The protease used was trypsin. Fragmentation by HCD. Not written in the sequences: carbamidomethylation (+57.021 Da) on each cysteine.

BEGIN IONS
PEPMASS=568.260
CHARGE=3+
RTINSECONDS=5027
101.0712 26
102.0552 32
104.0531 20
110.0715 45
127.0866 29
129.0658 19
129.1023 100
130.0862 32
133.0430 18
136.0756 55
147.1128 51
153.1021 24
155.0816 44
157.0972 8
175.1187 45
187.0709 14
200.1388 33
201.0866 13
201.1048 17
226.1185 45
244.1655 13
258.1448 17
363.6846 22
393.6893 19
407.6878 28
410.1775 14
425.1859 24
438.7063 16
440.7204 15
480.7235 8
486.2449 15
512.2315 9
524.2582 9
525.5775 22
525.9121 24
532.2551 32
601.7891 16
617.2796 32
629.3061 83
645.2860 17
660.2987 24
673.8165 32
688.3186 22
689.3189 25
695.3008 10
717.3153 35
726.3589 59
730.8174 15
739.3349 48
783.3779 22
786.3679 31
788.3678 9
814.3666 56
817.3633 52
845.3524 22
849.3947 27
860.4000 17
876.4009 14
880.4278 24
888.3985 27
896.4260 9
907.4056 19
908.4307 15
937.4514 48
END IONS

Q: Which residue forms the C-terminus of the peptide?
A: K (lysine).

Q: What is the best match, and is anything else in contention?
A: AGPMGSHQGPGPPPCQK
ID confidence: 90%
Next best: n/a

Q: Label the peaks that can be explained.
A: 147.1128: y1, 532.2551: y4, 629.3061: y5, 726.3589: y6, 363.6846: y6²⁺, 783.3779: y7, 880.4278: y8, 440.7204: y8²⁺, 937.4514: y9, 601.7891: y11²⁺, 673.8165: y13²⁺, 739.3349: y14²⁺, 525.5775: y15³⁺, 129.0658: b2, 226.1185: b3, 129.1023: y1-H2O, 130.0862: y1-NH3, 258.1448: y2-NH3, 730.8174: y14-NH3²⁺, 101.0712: a2, 410.1775: GSHQ internal, 104.0531: imm(M), 110.0715: imm(H), 133.0430: imm(C(cam)), 525.9121: y15³⁺ iso1